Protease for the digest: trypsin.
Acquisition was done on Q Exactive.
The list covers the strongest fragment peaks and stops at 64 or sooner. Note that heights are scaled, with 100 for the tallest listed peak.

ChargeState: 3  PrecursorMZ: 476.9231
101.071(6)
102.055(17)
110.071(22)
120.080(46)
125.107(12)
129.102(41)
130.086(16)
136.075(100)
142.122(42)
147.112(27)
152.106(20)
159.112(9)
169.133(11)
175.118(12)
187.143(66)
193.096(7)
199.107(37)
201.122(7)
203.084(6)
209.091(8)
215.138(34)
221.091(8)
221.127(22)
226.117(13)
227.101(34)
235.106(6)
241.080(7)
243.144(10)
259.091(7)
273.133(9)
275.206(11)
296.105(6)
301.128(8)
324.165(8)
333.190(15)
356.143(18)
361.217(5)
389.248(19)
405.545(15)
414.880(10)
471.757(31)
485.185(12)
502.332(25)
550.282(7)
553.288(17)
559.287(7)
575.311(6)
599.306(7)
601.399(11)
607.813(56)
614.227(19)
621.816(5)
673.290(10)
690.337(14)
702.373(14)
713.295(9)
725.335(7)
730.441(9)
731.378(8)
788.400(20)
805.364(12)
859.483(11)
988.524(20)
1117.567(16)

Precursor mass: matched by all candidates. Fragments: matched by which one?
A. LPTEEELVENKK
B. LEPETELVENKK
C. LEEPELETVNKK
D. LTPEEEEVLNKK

Candidate D. Matched b and y ions per candidate: 8 for A, 5 for B, 3 for C and 12 for D.

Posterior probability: 0.99
Annotated peaks: 102.055: imm(E), 129.102: y1-H2O, 130.086: y1-NH3, 147.112: y1, 187.143: a2, 215.138: b2, 275.206: y2, 356.143: int. PEE, 389.248: y3, 405.545: y10+++, 485.185: int. PEEE, 502.332: y4, 550.282: y9-H2O++, 559.287: y9++, 601.399: y5, 607.813: y10++, 614.227: int. PEEEE, 713.295: int. PEEEEV, 730.441: y6, 859.483: y7, 988.524: y8, 1117.567: y9